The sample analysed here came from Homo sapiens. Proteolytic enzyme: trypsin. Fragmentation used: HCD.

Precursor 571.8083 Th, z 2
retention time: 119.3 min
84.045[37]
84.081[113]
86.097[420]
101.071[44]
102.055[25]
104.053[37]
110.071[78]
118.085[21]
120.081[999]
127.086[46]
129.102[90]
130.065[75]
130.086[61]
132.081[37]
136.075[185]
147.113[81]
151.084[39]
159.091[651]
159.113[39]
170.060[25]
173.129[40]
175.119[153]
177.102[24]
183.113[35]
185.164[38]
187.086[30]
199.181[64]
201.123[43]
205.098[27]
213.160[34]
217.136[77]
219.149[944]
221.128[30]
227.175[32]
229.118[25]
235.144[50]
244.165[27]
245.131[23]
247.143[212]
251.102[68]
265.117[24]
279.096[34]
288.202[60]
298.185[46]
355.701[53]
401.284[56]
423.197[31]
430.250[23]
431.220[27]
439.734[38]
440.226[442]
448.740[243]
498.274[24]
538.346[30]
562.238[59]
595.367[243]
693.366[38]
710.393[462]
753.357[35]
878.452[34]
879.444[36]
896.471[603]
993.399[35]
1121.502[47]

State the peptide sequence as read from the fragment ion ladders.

For the precursor at m/z 571.8083 in charge state 2+, the neutral mass is 1141.602 Da.

y series, C-terminal end first, starting from the mass of water plus a proton (19.018):
y1 175.119: +156.101 = R
y2 288.202: +113.083 = L/I
y3 401.284: +113.082 = L/I
y4 538.346: +137.062 = H
y5 595.367: +57.021 = G
y6 710.393: +115.026 = a gap consistent with D
y7 896.471: +186.078 = W
Remaining mass between the last y ion and MH+: 246.14 = a gap that fits F + V (order open)

So far the sequence reads [246.14 Da]W[115.026 Da]GHLLR, with masses in place of the unread parts. Each L may be isoleucine.

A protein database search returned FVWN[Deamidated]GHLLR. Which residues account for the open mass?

246.14 Da is FV, whose residues add up to 246.137.
115.026 Da is N[Deamidated], whose residues add up to 115.027.
Total: 1141.603 Da calculated, 1141.602 Da from the precursor.

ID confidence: 0.99
Peak labels: 175.119 (y1), 288.202 (y2), 401.284 (y3), 538.346 (y4), 595.367 (y5), 298.185 (y5++), 710.393 (y6), 355.701 (y6++), 896.471 (y7), 448.740 (y7++), 498.274 (y8++), 247.143 (b2), 693.366 (y6-NH3), 879.444 (y7-NH3), 440.226 (y7-NH3++), 219.149 (a2), 199.181 (internal LL-CO), 227.175 (internal LL), 423.197 (internal N[Deamidated]GHL), 86.097 (Imm-L/I), 110.071 (Imm-H), 120.081 (Imm-F), 159.091 (Imm-W)